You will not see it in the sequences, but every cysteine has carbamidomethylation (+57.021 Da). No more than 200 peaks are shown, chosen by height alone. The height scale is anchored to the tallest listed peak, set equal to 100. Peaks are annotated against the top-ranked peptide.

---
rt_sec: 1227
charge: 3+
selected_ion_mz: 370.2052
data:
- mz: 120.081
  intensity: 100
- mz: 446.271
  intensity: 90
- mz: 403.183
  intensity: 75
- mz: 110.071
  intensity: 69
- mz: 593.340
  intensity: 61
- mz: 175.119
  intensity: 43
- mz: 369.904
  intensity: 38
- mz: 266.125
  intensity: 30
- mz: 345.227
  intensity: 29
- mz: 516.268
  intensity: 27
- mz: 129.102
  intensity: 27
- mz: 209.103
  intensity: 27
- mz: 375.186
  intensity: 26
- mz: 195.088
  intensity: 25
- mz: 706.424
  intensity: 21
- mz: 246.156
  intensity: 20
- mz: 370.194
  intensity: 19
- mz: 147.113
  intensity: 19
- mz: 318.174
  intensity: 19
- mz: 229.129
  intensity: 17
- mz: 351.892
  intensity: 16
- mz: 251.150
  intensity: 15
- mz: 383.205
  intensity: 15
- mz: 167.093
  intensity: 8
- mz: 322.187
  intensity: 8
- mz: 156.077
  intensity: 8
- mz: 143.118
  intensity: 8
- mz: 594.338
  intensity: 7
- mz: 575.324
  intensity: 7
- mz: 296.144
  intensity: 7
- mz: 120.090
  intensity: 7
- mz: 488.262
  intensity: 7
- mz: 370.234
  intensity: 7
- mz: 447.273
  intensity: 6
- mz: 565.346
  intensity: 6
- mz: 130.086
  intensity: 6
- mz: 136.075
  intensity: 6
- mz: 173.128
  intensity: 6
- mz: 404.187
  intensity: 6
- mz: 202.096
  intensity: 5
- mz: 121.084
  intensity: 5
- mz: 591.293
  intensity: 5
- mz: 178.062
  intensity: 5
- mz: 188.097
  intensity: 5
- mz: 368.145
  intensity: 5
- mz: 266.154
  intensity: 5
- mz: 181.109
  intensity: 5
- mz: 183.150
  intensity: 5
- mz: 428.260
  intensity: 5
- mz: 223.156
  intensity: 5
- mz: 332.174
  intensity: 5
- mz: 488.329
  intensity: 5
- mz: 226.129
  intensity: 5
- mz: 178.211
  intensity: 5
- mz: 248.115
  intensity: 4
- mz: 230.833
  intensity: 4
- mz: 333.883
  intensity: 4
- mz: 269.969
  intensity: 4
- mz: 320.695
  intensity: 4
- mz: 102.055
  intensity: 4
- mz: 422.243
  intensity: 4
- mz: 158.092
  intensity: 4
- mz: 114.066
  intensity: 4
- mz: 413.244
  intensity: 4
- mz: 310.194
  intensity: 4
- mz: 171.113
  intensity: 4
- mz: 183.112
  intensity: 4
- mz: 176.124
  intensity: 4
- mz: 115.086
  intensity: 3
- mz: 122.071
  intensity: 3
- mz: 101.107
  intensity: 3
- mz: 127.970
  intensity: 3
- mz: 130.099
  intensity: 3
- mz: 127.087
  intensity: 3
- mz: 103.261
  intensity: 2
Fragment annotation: immonium H = 110.07 | immonium F = 120.08 | immonium F iso1 = 121.08 | internal-VA-CO = 143.12 | y1-NH3 = 158.09 | a2 = 167.09 | internal-VA = 171.11 | y1 = 175.12 | y1 iso1 = 176.12 | internal-HA-CO = 181.11 | b2 = 195.09 | b4²⁺ = 202.10 | internal-HA = 209.10 | internal-HL-CO = 223.16 | y2-NH3 = 229.13 | y2 = 246.16 | b3-H2O = 248.12 | internal-HL = 251.15 | b3 = 266.13 | internal-AHL = 322.19 | b6²⁺ = 332.17 | y3 = 345.23 | a4 = 375.19 | b4 = 403.18 | b4 iso1 = 404.19 | y7-H2O²⁺ = 413.24 | y7²⁺ = 422.24 | y4-H2O = 428.26 | y4 = 446.27 | y4 iso1 = 447.27 | b5 = 516.27 | y5-H2O = 575.32 | y5 = 593.34 | y5 iso1 = 594.34 | y6 = 706.42
Top hit: GHAHLFTVAR
ID confidence: 99%
Alternative assignments: none found
Modifications: none
Formula: C50H77N17O12
Share of listed intensity explained: 71%
Neutral mass: 1107.594 Da
Peptide ends: one end was not made by the enzyme
Residues the ladder does not order: G1-H2

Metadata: The sample: run type: standard; material: synthetic tryptic peptide pool. Run on Orbitrap Fusion ETD, fragmented with HCD. No biological sample was used; the peptides were synthesised.